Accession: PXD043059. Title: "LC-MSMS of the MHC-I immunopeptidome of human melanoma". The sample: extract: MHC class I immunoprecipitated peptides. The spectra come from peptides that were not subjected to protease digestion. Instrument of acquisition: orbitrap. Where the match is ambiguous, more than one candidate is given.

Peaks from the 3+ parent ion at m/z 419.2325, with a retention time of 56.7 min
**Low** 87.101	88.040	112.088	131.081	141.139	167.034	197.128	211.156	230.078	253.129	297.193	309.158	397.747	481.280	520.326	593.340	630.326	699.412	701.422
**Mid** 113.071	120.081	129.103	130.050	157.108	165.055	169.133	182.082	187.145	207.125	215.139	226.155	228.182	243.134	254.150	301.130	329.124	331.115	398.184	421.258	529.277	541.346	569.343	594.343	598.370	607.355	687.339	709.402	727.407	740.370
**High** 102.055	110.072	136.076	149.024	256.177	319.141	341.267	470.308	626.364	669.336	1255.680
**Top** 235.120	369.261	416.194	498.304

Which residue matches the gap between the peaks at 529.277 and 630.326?
The peaks are 101.049 apart, matching threonine (T) with residue mass 101.048.

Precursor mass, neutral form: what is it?
1254.676 Da; that is (m/z − 1.00728) times 3.

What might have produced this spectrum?
RVLEAGTLPHY (high, 99%)

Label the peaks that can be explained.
[(369.261, "b3"), (498.304, "b4"), (416.194, "y3"), (235.120, "internal PH"), (1255.680, "p"), (319.141, "y2"), (102.055, "E immonium"), (110.072, "H immonium"), (256.177, "b2"), (136.076, "Y immonium"), (341.267, "a3"), (669.336, "y6-H2O"), (470.308, "a4"), (626.364, "b6"), (569.343, "b5"), (709.402, "b7-H2O"), (398.184, "y3-H2O"), (182.082, "y1"), (207.125, "internal PH-CO"), (541.346, "a5"), (228.182, "a2"), (187.145, "internal TL-CO"), (215.139, "internal TL"), (529.277, "y4"), (740.370, "y7-H2O"), (727.407, "b7"), (243.134, "internal LE"), (301.130, "y2-H2O"), (598.370, "a6"), (197.128, "internal TL-H2O"), (112.088, "R-NH3 immonium"), (699.412, "a7"), (630.326, "y5"), (481.280, "b4-NH3")]

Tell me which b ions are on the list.
b2, b3, b4, b5, b6 and b7.

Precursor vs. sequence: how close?
Expected m/z 419.2313; deviation +2.9 ppm.